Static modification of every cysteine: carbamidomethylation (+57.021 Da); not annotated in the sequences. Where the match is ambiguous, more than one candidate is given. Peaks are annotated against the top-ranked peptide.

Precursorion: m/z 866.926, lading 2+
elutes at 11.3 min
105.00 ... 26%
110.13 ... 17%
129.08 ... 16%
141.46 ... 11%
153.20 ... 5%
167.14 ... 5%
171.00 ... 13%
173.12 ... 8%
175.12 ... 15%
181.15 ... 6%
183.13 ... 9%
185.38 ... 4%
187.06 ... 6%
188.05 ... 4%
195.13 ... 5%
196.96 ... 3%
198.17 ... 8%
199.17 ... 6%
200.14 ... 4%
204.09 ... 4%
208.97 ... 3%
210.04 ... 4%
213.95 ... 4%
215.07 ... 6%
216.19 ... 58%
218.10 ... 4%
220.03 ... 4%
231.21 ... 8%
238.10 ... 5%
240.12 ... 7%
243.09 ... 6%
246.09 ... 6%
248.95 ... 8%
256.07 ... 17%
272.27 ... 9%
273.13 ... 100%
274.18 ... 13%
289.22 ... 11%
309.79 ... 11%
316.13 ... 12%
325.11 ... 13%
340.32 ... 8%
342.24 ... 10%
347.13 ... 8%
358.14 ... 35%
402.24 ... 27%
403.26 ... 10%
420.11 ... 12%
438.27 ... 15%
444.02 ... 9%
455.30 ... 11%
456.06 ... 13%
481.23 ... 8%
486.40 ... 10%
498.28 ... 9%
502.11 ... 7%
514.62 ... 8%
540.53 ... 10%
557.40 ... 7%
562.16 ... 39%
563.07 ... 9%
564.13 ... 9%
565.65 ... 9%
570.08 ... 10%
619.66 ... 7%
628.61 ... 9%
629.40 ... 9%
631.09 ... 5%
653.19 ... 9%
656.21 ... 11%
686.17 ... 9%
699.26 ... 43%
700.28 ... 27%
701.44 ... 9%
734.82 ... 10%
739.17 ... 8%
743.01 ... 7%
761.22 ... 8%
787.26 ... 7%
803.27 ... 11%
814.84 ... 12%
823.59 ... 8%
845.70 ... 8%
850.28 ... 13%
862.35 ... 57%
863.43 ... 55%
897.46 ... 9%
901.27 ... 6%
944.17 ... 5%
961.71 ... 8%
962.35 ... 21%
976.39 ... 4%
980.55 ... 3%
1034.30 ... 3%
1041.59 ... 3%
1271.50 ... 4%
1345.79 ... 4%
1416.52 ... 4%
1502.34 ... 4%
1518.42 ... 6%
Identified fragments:
* 273.13 = b3
* 216.19 = b2
* 862.35 = y6
* 699.26 = y5
* 562.16 = y4
* 358.14 = a4
* 402.24 = y3
* 110.13 = immonium H
* 256.07 = b3-NH3
* 175.12 = y1
* 456.06 = b5-NH3
* 289.22 = y2
* 455.30 = b5-H2O
* 403.26 = y3 M+1
* 563.07 = y4 M+1
* 823.59 = y14^2+
* 481.23 = y7^2+
* 198.17 = b2-H2O
* 631.09 = y10^2+
Proposed peptide: SQGLSLDAVYHCLNR (99%)
Modified residues: only the fixed ones
Molecular formula: C73H117N23O24S
Calculated mass: 1731.8363 Da
Cleavages seen: 11 of 14
Neutral mass: 1731.837 Da

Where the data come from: The enzyme used for digestion was trypsin. Data were collected on Orbitrap Fusion Lumos. Fragment tolerance: 0.5 m/z.